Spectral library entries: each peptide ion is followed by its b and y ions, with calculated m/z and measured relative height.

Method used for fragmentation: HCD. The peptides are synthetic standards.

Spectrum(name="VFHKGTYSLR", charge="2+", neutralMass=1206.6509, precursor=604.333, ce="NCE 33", x=[175.119,247.144,288.203,375.235,384.203,412.735,481.264,512.298,538.298,554.799,569.319,639.346,696.367,824.462,961.521,1108.590], y=[100,30,20,20,370,90,1000,80,40,220,30,50,940,660,210,10], ann=["y(1)","b(2)","y(2)","y(3)","b(3)","y(7)++","y(8)++","b(4)","y(4)","y(9)++","b(5)","y(5)","y(6)","y(7)","y(8)","y(9)"])

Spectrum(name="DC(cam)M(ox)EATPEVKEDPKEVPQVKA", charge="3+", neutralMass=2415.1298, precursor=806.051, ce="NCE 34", x=[218.150,276.065,317.218,423.100,445.277,449.771,498.298,542.330,552.143,620.333,623.180,641.398,684.380,724.228,733.914,770.441,798.436,846.962,897.486,933.004,995.588,997.526,1071.043,1110.615,1239.658,1367.753,1421.556], y=[780,750,250,420,30,90,500,1000,230,20,100,160,100,80,90,150,40,370,140,80,420,90,30,60,50,50,30], ann=["y(2)","b(2)","y(3)","b(3)","y(4)","y(8)++","y(9)++","y(5)","b(4)","y(11)++","b(5)","y(6)","y(12)++","b(6)","y(13)++","y(7)","y(14)++","y(15)++","y(16)++","y(17)++","y(9)","y(18)++","y(19)++","y(10)","y(11)","y(12)","b(12)"])

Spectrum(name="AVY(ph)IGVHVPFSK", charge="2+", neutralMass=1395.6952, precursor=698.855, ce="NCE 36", x=[147.113,171.113,234.145,357.700,381.213,407.235,410.691,414.142,435.745,478.266,492.287,527.227,577.334,584.248,613.802,663.336,683.316,714.393,813.462,820.375,870.483,919.444,983.567,1163.565,1226.597], y=[110,310,340,20,110,100,50,850,30,1000,30,40,160,120,60,20,70,100,30,250,200,120,90,20,90], ann=["y(1)","b(2)","y(2)","y(6)++","y(3)","y(7)++","b(7)++","b(3)","y(8)++","y(4)","y(9)++","b(4)","y(5)","b(5)","y(10)++","y(11)++","b(6)","y(6)","y(7)","b(7)","y(8)","b(8)","y(9)","b(10)","y(10)"])

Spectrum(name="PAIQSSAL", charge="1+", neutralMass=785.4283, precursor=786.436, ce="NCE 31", x=[169.097,203.139,282.181,290.171,377.203,410.240,497.272,505.262,584.304,618.346,655.341], y=[1000,70,810,50,60,670,300,250,140,50,160], ann=["b(2)","y(2)","b(3)","y(3)","y(4)","b(4)","b(5)","y(5)","b(6)","y(6)","b(7)"])